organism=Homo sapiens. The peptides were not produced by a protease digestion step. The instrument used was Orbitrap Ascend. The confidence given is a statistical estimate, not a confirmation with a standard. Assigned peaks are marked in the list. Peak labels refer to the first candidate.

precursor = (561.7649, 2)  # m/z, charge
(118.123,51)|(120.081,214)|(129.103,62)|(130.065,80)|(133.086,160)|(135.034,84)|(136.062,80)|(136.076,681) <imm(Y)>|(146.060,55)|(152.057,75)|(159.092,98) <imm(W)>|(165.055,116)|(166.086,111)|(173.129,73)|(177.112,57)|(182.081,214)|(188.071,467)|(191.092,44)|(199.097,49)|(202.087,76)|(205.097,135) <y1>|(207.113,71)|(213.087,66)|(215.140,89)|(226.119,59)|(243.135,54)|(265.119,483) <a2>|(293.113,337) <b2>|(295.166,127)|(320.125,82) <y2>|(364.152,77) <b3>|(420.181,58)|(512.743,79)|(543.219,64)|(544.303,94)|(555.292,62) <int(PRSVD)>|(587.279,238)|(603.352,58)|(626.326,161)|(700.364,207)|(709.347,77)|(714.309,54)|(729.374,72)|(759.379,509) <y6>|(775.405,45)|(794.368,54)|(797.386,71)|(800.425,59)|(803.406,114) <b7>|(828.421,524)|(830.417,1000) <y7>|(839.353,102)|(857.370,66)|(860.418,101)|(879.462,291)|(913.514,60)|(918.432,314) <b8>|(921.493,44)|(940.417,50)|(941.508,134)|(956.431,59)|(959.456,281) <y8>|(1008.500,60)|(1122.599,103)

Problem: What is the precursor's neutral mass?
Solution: 1121.515 Da, found by subtracting 1.00728 from the m/z and multiplying the difference by 2.

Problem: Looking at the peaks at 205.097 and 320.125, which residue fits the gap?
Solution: It works out to 115.028, which fits aspartate (D) (residue mass 115.027).

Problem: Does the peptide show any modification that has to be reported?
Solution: No, none.

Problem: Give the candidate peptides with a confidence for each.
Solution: YEAPRSVDW
Confidence: 99%